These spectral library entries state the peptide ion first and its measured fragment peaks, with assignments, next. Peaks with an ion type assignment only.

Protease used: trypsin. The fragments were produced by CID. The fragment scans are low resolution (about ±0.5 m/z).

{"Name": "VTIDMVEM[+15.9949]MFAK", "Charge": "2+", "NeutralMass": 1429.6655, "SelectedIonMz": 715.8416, "mz": [365.08,429.22,496.29,542.21,641.27,643.18,659.42,706.93,772.23,773.22,871.25,872.34,1002.33,1117.30,1118.25], "intensity": [0.197,0.193,0.278,0.303,0.370,0.237,0.260,1.000,0.564,0.343,0.430,0.250,0.222,0.358,0.188], "label": ["y3","b4","y4","b5-H2O","b6-H2O","y5","b6","p-H2O^2","y6","y6 isotope","y7","y7 isotope","y8","y9","y9 isotope"]}
Confidence: 90%
Not ruled out: VTIDMVEMM[+15.9949]FAK 10%

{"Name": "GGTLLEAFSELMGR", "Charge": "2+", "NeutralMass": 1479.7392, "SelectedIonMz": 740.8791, "mz": [363.15,424.21,476.16,553.25,571.28,572.16,605.20,624.18,642.11,683.97,692.26,693.18,731.99,771.38,789.30,790.33,839.28,858.25,876.39,910.23,1005.30,1039.33,1118.45,1119.40,1152.40,1153.35,1249.42,1250.44], "intensity": [0.661,0.191,0.670,0.272,0.360,0.183,0.554,0.458,0.496,0.165,1.000,0.498,0.816,0.234,0.511,0.261,0.526,0.202,0.254,0.507,0.270,0.557,0.428,0.362,0.197,0.167,0.752,0.616], "label": ["y3","b5-H2O","y4","b6-H2O","b6","b6 isotope","y5","b7-H2O or y11-H2O^2","b7","y12^2","y6","y6 isotope","p-H2O^2","b8-H2O","b8","b8 isotope","y7","b9-H2O","b9","y8","b10","y9","b11","b11 isotope","y10","y10 isotope","b12","b12 isotope"]}
Confidence: 99%

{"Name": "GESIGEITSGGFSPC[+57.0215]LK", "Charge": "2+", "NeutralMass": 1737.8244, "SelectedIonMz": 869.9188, "mz": [517.23,518.21,604.21,605.19,668.23,686.28,733.34,751.27,769.26,787.31,808.22,809.31,847.30,860.83,931.42,952.35,953.33,1053.36,1054.39,1135.37,1136.29,1166.48,1167.44,1204.44,1222.40,1223.43,1295.44,1296.47,1352.45], "intensity": [1.000,0.374,0.585,0.205,0.164,0.179,0.195,0.228,0.181,0.165,0.312,0.163,0.166,0.320,0.176,0.469,0.290,0.662,0.527,0.218,0.187,0.266,0.207,0.160,0.404,0.238,0.372,0.198,0.161], "label": ["y4","y4 isotope","y5","y5 isotope","b7-H2O","b7","y14^2 or y6-H2O","y6","b8-H2O","b8","y7","y7 isotope","y8-H2O","p-H2O^2","b10","y9","y9 isotope","y10","y10 isotope","b12","b12 isotope","y11","y11 isotope","b13-H2O","b13","b13 isotope","y12","y12 isotope","y13"]}
Confidence: 99%

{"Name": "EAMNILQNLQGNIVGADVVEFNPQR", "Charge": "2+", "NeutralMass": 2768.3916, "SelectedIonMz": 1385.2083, "mz": [514.21,541.16,661.28,790.30,791.33,889.30,890.28,988.40,989.37,1009.39,1010.37,1027.35,1103.44,1104.47,1138.43,1155.53,1174.48,1231.45,1232.45,1330.46,1422.62,1423.62,1439.63,1443.60,1521.63,1522.67,1538.59,1539.67,1614.65,1615.71,1648.64,1742.66,1743.71,1969.81,1970.74,1979.76], "intensity": [0.209,0.116,0.130,0.476,0.238,0.275,0.099,0.161,0.109,0.175,0.188,0.099,0.273,0.186,0.095,0.127,0.117,1.000,0.700,0.448,0.225,0.102,0.113,0.150,0.220,0.224,0.202,0.235,0.312,0.300,0.128,0.132,0.160,0.097,0.110,0.125], "label": ["y4","b5-H2O","y5","y6","y6 isotope","y7","y7 isotope","y8","y8 isotope","b9-H2O","b9-NH3","b9","y9","y9 isotope","b10-NH3","b10","y10","y11","y11 isotope","y12","b13-NH3","b13-NH3 isotope","b13","y13","b14-NH3","b14-NH3 isotope","b14","y14-H2O","y15","y15 isotope","b16-H2O","y16","y16 isotope","y18","y18 isotope","b19"]}
Confidence: 99%

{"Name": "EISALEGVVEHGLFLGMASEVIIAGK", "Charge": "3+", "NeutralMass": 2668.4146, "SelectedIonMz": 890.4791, "mz": [275.07,388.18,501.22,600.33,668.28,729.30,732.25,741.40,797.94,816.38,826.86,927.90,971.14,1018.40,1027.28,1035.82,1075.42,1085.23,1132.72,1141.26,1197.89,1214.08,1233.78], "intensity": [0.269,0.717,0.244,0.274,0.603,0.489,0.342,0.700,1.000,0.813,0.447,0.960,0.425,0.297,0.334,0.330,0.641,0.668,0.400,0.545,0.398,0.434,0.728], "label": ["y3","y4","y5","y6","y13^2 or b13^2","y7","b14-H2O^2","b14^2","b15^2","y8","b16^2","b18^2","b19^2","y10","b10","b20^2","y11","b21^2","b22-H2O^2","b22^2","b23^2","y24^2","b24^2"]}
Confidence: 99%

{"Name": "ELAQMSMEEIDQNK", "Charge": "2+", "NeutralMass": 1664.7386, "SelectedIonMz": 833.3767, "mz": [504.11,555.16,617.10,712.26,746.08,824.48,920.28,1049.32,1093.30,1162.34], "intensity": [0.881,0.385,0.658,0.516,1.000,0.632,0.471,0.342,0.544,0.512], "label": ["y4","b5-H2O","y5","y12^2","y6","p-H2O^2","b8","b9","y9","b10"]}
Confidence: 99%